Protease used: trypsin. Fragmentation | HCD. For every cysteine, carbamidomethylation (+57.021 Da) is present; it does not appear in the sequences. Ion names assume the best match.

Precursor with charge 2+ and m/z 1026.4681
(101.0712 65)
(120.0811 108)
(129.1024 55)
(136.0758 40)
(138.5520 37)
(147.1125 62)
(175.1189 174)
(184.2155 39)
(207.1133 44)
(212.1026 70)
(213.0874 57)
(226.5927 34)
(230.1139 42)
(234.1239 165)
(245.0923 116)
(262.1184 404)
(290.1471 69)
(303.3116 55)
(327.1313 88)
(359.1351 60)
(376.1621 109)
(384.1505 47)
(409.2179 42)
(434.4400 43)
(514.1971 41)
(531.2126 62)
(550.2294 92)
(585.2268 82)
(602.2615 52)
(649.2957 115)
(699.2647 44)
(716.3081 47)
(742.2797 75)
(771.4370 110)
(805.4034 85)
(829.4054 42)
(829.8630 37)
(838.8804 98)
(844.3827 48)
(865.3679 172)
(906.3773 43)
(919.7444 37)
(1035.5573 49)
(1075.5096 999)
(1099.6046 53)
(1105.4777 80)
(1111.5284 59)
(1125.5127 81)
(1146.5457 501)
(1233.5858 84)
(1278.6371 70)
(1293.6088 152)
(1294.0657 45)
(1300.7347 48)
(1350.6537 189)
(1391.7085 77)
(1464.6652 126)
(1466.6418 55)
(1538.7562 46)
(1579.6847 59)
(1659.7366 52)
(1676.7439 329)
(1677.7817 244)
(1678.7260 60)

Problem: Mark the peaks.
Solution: 120.0811 immonium F; 175.1189 y1+; 212.1026 int(NP); 213.0874 int(PD); 234.1239 a2+; 245.0923 b2-NH3+; 262.1184 b2+; 290.1471 y2+; 327.1313 int(NPD); 359.1351 b3-NH3+; 376.1621 b3+; 384.1505 int(PDNG); 550.2294 y4+; 649.2957 y5+; 742.2797 b7-NH3+; 829.8630 y15-H2O++; 838.8804 y15++; 865.3679 y7+; 906.3773 b8+; 1075.5096 y9+; 1146.5457 y10+; 1293.6088 y11+; 1350.6537 y12+; 1464.6652 y13+; 1579.6847 y14+; 1659.7366 y15-NH3+; 1676.7439 y15+

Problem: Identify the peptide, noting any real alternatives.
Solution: NFNPDNGFAPISEVMEDR [high]

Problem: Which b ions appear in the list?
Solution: b2, b3 and b8.